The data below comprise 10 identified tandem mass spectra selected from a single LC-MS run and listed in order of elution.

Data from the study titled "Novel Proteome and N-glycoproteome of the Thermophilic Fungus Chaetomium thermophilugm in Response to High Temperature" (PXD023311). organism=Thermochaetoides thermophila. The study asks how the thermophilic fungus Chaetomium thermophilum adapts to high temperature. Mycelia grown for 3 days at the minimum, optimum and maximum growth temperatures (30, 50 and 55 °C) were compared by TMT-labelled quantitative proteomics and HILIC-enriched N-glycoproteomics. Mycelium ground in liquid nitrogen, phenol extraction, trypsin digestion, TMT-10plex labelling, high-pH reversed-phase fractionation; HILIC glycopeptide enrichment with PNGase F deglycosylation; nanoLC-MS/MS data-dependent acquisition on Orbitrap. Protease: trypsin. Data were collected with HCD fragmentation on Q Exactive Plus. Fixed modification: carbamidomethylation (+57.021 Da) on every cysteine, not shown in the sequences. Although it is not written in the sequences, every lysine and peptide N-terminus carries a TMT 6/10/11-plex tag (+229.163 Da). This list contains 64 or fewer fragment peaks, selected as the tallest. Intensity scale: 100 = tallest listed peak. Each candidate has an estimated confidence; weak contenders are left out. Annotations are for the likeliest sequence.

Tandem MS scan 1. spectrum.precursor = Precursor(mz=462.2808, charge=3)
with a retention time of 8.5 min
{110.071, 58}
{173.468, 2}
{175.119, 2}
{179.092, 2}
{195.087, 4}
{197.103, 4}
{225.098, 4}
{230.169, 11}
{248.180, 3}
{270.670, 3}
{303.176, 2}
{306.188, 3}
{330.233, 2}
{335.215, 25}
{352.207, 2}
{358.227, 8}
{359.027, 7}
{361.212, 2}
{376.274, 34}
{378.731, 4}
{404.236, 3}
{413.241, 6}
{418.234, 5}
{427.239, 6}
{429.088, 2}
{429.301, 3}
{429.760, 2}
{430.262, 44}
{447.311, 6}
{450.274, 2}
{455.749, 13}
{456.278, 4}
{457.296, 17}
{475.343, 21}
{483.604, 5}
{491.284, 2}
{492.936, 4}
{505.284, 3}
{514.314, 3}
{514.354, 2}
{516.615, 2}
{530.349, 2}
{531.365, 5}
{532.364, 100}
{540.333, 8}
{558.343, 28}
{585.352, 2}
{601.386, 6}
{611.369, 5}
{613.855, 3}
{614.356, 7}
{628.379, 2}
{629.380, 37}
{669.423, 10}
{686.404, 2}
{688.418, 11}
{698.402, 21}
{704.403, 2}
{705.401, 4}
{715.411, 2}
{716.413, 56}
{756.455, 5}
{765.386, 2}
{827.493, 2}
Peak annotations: 376.274 y1, 475.343 y2, 532.364 y3, 669.423 y4, 335.215 y4^2+, 756.455 y5, 378.731 y5^2+, 827.493 y6, 358.227 b2, 457.296 b3, 558.343 b4, 629.380 b5, 716.413 b6, 427.239 b7^2+, 455.749 b8^2+, 505.284 b9^2+, 514.354 y3-H2O, 540.333 b4-H2O, 611.369 b5-H2O, 698.402 b6-H2O, 418.234 b7-H2O^2+, 330.233 a2, 429.301 a3, 530.349 a4, 601.386 a5, 688.418 a6, 456.278 prec-H2O^3+, 195.087 internal HG, 197.103 internal SH-CO, 225.098 internal SH, 110.071 Imm-H, 230.169 tag ion
Candidates:
- GAVTASHGVK (prob. 99%)
Modifications: only the fixed ones
Chemical formula: C55[13C]8H107N15[15N]2O17

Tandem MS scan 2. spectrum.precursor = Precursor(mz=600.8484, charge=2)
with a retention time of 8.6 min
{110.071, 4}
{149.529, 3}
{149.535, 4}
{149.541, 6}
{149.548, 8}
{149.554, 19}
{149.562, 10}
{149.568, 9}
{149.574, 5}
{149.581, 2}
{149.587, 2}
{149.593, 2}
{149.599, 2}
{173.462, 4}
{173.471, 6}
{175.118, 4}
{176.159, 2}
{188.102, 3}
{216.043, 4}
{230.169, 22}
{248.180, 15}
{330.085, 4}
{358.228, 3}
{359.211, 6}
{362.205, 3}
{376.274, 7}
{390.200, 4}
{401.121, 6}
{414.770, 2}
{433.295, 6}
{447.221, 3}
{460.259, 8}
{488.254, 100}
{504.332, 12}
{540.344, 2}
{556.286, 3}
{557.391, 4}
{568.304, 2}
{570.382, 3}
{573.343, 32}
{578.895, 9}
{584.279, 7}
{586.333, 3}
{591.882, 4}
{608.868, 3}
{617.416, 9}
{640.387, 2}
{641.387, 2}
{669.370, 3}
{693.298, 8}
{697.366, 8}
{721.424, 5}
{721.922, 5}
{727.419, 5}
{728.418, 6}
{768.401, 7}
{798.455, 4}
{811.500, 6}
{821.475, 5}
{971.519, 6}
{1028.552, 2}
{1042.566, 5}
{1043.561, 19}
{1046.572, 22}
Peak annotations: 376.274 y1, 433.295 y2, 504.332 y3, 617.416 y4, 811.500 y6, 390.200 b1, 447.221 b2, 584.279 b3, 697.366 b4, 768.401 b5, 362.205 a1, 556.286 a3, 669.370 a4, 110.071 Imm-H, 230.169 tag ion
Candidates:
- CGHLAGK (prob. 99%)
Modifications: only the fixed ones
Chemical formula: C46[13C]8H91N13[15N]2O13S

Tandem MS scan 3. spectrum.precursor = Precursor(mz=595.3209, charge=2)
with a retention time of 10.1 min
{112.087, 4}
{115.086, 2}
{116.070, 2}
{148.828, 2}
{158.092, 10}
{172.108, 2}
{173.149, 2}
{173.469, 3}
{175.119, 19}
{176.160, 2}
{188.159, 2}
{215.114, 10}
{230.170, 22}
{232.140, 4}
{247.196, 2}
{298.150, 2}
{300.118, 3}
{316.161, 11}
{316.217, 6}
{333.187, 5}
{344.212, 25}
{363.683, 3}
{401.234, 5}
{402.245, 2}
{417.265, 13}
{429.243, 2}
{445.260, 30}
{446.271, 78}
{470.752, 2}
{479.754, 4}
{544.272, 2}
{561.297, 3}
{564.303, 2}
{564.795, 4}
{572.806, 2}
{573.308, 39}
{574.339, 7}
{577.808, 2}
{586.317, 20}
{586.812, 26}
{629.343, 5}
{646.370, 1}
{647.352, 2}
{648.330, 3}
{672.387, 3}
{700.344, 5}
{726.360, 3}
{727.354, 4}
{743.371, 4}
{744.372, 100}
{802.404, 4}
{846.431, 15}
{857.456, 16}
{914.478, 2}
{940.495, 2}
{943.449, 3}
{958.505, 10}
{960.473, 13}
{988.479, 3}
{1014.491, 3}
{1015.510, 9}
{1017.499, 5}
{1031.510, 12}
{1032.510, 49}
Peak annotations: 175.119 y1, 232.140 y2, 333.187 y3, 446.271 y4, 561.297 y5, 648.330 y6, 846.431 y8, 344.212 b1, 445.260 b2, 629.343 b4, 744.372 b5, 857.456 b6, 958.505 b7, 158.092 y1-NH3, 215.114 y2-NH3, 316.161 y3-NH3, 429.243 y4-NH3, 544.272 y5-NH3, 726.360 b5-H2O, 940.495 b7-H2O, 316.217 a1, 417.265 a2, 586.317 prec-H2O^2+, 586.812 prec-NH3^2+, 300.118 internal PSD, 112.087 Imm-R-NH3, 230.170 tag ion
Candidates:
- NTPSDITGR (prob. 99%)
Modifications: only the fixed ones
Chemical formula: C46[13C]4H85N14[15N]O18

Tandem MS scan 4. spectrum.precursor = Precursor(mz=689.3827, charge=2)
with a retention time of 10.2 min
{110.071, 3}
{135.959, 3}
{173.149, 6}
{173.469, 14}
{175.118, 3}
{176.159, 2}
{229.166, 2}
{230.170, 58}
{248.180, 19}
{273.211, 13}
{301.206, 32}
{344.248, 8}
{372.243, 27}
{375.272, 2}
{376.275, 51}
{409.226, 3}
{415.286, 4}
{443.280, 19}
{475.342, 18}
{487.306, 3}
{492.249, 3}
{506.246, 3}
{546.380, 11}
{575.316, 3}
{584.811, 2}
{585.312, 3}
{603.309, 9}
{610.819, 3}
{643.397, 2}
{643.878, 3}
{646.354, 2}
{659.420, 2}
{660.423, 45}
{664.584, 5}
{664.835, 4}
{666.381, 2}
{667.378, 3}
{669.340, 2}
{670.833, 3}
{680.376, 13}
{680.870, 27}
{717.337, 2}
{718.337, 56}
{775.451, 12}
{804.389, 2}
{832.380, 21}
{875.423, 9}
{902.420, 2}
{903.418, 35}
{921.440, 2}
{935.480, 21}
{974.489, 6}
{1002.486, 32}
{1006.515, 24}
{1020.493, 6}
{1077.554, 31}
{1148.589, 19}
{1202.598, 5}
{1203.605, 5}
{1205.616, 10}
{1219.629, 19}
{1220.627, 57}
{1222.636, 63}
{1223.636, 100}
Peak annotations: 376.275 y1, 475.342 y2, 546.380 y3, 660.423 y4, 775.451 y5, 935.480 y6, 1006.515 y7, 1077.554 y8, 301.206 b1, 372.243 b2, 443.280 b3, 603.309 b4, 718.337 b5, 832.380 b6, 903.418 b7, 1002.486 b8, 643.397 y4-NH3, 273.211 a1, 344.248 a2, 415.286 a3, 575.316 a4, 804.389 a6, 875.423 a7, 974.489 a8, 680.376 prec-H2O^2+, 680.870 prec-NH3^2+, 230.170 tag ion
Candidates:
- AAACDNAVK (prob. 99%)
Modifications: only the fixed ones
Chemical formula: C52[13C]8H102N14[15N]2O18S

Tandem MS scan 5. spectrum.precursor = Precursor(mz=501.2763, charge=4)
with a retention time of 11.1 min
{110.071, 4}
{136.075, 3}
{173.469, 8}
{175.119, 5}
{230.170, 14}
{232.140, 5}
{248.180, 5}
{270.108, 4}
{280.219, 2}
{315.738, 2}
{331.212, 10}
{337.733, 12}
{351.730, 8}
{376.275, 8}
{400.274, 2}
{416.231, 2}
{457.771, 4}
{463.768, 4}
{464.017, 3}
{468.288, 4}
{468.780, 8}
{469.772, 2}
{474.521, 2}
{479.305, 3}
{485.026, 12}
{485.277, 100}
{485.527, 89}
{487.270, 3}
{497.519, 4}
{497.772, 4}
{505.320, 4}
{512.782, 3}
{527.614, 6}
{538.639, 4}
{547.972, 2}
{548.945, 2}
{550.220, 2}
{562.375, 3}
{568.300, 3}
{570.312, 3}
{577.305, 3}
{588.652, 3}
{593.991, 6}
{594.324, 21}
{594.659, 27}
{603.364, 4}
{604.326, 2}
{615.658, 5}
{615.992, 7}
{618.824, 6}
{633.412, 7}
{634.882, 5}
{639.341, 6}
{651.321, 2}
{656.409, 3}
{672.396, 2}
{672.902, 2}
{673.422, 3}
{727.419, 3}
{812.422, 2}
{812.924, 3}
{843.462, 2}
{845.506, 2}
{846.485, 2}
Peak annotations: 376.275 y1, 505.320 y2, 331.212 y3^2+, 512.782 y6^2+, 577.305 y7^2+, 351.730 b2^2+, 568.300 y7-H2O^2+, 485.277 prec-CH4SO^4+, 230.170 tag ion, 485.527 prec-CH4SO^4+ M+1
Candidates:
- KDM[Oxidation]EFTDREK (prob. 90%)
Modifications: oxidation on M3
Chemical formula: C78[13C]12H147N18[15N]3O27S

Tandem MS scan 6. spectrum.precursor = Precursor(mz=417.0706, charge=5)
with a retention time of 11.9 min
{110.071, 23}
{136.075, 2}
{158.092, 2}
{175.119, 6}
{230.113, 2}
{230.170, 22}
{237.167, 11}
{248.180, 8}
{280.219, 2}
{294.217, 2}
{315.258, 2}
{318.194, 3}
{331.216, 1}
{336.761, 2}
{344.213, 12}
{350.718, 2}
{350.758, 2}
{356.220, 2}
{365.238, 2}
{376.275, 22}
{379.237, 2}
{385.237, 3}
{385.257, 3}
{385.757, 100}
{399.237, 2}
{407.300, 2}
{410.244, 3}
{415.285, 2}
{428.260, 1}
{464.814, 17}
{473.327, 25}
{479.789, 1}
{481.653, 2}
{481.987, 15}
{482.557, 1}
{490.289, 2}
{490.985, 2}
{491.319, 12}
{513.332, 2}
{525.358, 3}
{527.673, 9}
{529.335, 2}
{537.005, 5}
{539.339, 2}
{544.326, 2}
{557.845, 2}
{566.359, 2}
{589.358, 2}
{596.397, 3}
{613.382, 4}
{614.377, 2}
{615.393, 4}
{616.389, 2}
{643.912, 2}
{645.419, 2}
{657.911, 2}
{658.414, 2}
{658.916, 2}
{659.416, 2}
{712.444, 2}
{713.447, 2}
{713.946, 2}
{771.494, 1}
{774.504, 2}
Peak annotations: 376.275 y1, 473.327 y2, 237.167 y2^2+, 385.237 y6^3+, 294.217 b1^2+, 350.758 b2^2+, 407.300 b3^2+, 464.814 b4^2+, 529.335 b5^2+, 557.845 b6^2+, 491.319 b7^3+, 537.005 b8^3+, 544.326 internal EGK, 110.071 Imm-H, 230.170 tag ion
Candidates:
- KILDEGKHPK (prob. 99%)
Modifications: only the fixed ones
Chemical formula: C84[13C]16H169N19[15N]4O23

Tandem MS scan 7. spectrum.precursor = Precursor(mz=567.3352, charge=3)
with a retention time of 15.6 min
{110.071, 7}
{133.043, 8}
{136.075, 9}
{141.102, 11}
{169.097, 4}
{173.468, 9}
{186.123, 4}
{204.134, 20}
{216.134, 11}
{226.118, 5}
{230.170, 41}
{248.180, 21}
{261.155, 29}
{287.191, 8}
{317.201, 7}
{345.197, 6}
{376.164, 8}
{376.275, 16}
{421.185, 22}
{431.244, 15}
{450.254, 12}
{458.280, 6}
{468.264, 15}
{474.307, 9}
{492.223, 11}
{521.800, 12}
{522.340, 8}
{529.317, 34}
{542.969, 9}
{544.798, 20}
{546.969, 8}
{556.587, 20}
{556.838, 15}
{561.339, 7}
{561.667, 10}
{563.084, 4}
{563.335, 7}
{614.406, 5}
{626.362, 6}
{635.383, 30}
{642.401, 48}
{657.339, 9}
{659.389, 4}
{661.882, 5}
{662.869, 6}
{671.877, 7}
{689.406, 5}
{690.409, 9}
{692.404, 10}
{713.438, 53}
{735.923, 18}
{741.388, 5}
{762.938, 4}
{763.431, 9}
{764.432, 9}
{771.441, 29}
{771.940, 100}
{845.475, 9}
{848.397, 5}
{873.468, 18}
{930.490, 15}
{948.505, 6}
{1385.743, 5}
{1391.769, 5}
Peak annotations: 376.275 y1, 522.340 y4^2+, 635.383 y6^2+, 692.404 y7^2+, 317.201 b1, 431.244 b2, 657.339 b4, 662.869 b7^2+, 561.339 prec-H2O^3+, 136.075 Imm-Y, 230.170 tag ion
Candidates:
- SNPEYFKK (prob. 90%)
Modifications: only the fixed ones
Chemical formula: C71[13C]12H129N14[15N]3O20

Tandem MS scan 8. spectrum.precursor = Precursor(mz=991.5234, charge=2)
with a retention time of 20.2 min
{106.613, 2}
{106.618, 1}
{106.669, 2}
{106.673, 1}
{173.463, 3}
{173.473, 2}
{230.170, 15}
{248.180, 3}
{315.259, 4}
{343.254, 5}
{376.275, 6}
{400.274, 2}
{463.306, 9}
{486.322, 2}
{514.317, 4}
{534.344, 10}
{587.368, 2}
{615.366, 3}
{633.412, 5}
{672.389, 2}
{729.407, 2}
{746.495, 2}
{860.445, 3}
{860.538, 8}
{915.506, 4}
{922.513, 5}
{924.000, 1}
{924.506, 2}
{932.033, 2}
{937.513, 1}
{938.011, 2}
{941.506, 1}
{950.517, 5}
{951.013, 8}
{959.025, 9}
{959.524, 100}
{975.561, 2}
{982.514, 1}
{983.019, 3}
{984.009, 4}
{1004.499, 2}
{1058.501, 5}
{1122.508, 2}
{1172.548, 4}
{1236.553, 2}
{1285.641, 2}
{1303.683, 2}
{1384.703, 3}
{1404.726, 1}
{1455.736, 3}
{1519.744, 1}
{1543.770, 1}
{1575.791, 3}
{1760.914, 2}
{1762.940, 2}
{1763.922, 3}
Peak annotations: 376.275 y1, 463.306 y2, 534.344 y3, 633.412 y4, 746.495 y5, 860.538 y6, 975.561 y7, 343.254 b1, 400.274 b2, 514.317 b3, 615.366 b4, 672.389 b5, 729.407 b6, 860.445 b7, 1122.508 b9, 1236.553 b10, 1519.744 b13, 1303.683 y11-CH4SO, 1404.726 y12-CH4SO, 1575.791 y14-CH4SO, 1172.548 b10-CH4SO, 1285.641 b11-CH4SO, 1384.703 b12-CH4SO, 1455.736 b13-CH4SO, 315.259 a1, 486.322 a3, 587.368 a4, 959.524 prec-CH4SO^2+, 982.514 prec-H2O^2+, 983.019 prec-NH3^2+, 230.170 tag ion
Candidates:
- IGNTGGMM[Oxidation]DNIVASK (prob. 95%)
- IGNTGGM[Oxidation]MDNIVASK (prob. 5%)
Same sequence; the site is what is uncertain.
Modifications: oxidation on M8
Chemical formula: C77[13C]8H146N20[15N]2O27S2

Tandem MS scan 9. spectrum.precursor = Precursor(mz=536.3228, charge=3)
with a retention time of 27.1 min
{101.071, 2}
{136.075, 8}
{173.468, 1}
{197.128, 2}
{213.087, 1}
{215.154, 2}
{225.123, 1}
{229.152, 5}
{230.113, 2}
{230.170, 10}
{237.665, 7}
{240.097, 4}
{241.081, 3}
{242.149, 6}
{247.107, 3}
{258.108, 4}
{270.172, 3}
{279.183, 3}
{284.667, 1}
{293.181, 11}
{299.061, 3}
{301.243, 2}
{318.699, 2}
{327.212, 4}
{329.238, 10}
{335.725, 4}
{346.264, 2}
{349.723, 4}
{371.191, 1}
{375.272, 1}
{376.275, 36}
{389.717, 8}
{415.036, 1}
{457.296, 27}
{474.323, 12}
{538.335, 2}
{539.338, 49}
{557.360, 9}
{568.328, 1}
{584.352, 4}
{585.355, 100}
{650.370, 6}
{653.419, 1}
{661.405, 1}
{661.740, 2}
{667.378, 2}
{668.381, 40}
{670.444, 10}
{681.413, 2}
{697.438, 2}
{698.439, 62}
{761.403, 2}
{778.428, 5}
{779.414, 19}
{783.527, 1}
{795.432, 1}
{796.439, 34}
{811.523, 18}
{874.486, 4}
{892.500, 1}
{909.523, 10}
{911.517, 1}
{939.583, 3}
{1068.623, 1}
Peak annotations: 376.275 y1, 539.338 y2, 270.172 y2^2+, 668.381 y3, 796.439 y4, 909.523 y5, 329.238 b1, 457.296 b2, 585.355 b3, 698.439 b4, 811.523 b5, 939.583 b6, 1068.623 b7, 650.370 y3-H2O, 778.428 y4-H2O, 779.414 y4-NH3, 389.717 y4-H2O^2+, 892.500 y5-NH3, 568.328 b3-NH3, 681.413 b4-NH3, 301.243 a1, 557.360 a3, 670.444 a4, 783.527 a5, 230.113 internal QE-CO, 240.097 internal QE-H2O, 242.149 internal QI, 258.108 internal QE, 371.191 internal LQE, 101.071 Imm-Q, 136.075 Imm-Y, 230.170 tag ion
Candidates:
- VQQILQEYK (prob. 99%)
Modifications: only the fixed ones
Chemical formula: C68[13C]8H125N15[15N]2O20

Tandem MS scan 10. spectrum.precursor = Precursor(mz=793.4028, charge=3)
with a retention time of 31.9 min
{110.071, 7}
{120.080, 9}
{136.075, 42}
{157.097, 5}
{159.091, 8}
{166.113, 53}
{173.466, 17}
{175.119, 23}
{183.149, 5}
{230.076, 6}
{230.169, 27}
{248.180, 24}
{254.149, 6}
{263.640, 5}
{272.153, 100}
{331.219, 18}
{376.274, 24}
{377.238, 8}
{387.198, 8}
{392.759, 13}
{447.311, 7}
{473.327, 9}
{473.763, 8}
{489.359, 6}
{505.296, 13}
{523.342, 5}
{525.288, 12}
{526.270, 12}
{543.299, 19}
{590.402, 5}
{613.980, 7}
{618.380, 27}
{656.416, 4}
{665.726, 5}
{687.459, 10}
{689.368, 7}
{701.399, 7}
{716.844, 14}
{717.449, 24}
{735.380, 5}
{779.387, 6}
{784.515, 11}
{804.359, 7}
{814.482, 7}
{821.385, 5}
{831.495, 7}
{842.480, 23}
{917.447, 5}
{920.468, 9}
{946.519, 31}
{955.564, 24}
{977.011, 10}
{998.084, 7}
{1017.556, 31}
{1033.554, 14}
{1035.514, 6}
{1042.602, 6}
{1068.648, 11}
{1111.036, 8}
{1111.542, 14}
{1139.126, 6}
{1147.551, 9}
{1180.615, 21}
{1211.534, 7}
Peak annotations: 175.119 y1, 331.219 y2, 166.113 y2^2+, 543.299 y4, 272.153 y4^2+, 821.385 y6, 1035.514 y8, 716.844 y11^2+, 377.238 b1, 505.296 b2, 618.380 b3, 717.449 b4, 831.495 b5, 946.519 b6, 1017.556 b7, 1180.615 b8, 525.288 y4-H2O, 526.270 y4-NH3, 263.640 y4-NH3^2+, 804.359 y6-NH3, 917.447 y7-NH3, 230.076 internal ND, 120.080 Imm-F, 136.075 Imm-Y, 230.169 tag ion
Candidates:
- FQLVNDAYYTLYDPDRR (prob. 99%)
Modifications: only the fixed ones
Chemical formula: C106[13C]4H161N26[15N]O32